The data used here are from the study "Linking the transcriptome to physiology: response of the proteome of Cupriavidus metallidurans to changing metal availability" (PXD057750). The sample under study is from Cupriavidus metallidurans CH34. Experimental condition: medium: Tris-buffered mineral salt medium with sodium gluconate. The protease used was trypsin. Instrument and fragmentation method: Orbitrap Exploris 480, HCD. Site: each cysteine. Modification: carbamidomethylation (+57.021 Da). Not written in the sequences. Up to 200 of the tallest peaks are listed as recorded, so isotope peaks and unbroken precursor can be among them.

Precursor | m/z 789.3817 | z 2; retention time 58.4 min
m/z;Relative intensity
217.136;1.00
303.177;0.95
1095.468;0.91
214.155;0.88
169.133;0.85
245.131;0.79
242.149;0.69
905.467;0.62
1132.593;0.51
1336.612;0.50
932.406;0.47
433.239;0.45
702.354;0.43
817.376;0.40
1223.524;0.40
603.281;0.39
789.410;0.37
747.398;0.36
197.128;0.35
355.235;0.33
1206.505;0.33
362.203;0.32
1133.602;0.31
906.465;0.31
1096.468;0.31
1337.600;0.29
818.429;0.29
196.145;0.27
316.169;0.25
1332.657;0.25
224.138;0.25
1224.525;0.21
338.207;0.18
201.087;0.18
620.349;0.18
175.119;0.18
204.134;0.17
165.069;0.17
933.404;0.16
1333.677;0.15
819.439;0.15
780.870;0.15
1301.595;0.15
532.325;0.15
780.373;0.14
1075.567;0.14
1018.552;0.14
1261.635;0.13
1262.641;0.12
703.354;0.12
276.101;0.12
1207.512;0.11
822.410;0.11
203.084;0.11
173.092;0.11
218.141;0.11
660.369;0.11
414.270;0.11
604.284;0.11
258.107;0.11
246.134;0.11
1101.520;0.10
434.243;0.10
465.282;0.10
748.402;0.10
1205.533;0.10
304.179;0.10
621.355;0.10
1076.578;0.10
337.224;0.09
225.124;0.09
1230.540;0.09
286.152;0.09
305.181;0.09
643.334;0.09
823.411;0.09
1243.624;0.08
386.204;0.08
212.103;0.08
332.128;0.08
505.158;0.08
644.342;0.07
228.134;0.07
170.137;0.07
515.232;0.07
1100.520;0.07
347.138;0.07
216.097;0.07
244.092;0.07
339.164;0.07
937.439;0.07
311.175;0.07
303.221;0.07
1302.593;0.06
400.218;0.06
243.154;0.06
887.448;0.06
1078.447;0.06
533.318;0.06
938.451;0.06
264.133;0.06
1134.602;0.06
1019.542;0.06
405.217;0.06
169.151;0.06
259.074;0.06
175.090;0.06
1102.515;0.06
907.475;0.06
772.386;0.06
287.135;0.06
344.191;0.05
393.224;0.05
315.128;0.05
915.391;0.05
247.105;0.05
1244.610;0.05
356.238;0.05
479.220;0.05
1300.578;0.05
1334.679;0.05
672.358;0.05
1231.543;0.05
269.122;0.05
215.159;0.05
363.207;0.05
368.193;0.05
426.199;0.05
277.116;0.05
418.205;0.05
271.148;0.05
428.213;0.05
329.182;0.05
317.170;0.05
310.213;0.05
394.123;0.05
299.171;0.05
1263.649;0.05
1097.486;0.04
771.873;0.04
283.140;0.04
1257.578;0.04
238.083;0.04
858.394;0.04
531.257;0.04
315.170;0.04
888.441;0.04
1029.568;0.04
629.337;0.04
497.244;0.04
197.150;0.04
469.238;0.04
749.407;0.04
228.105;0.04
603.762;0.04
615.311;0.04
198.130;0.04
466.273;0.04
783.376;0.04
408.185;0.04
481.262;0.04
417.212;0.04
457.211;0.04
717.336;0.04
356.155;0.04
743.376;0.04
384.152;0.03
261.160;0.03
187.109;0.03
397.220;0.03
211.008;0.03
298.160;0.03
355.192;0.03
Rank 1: QLLQYDDVANDQR, probability 99%
Modifications: none
Chemical formula: C66H104N20O25
Monoisotopic mass: 1576.7481 Da
Intensity explained: 38%
Cleavages seen: 10 of 12
Observed mass: 1576.749 Da
Order taken from the database: Q1-L2, A9-N10
Marked peaks:
ion	m/z
y2	303.177
y9	1095.468
a2	214.155
b2	242.149
y11	1336.612
y8	932.406
y6	702.354
y7	817.376
y10	1223.524
y5	603.281
b3	355.235
y10-NH3	1206.505
y9 isotope	1096.468
b2-H2O	224.138
y10 isotope	1224.525
b3-NH3	338.207
y1	175.119
y8 isotope	933.404
precursor-NH3 2+	780.870
precursor-H2O 2+	780.373
y6 isotope	703.354
y10-NH3 isotope	1207.512
y5 isotope	604.284
b4-H2O	465.282
y2 isotope	304.179
b3-H2O	337.224
b2-NH3	225.124
y2-NH3	286.152
DQ-CO internal	216.097
DQ internal	244.092
b2 isotope	243.154
y9-NH3	1078.447
b3 isotope	356.238
a2 isotope	215.159
y3	418.205
YDD internal	394.123
b11-H2O	1257.578
b7-H2O	858.394
b6-H2O	743.376
Apparently also in the isolation window: LMAEGGLSASQVAGTGK, charge 2, m/z 788.90; its peaks: y2 204.134, b2 245.131, y3 305.181, b3 316.169, y4 362.203, y5 433.239, y7 660.369, y8 747.398, y10 905.467, y11 1018.552, y12 1075.567, y13 1132.593, y14 1261.635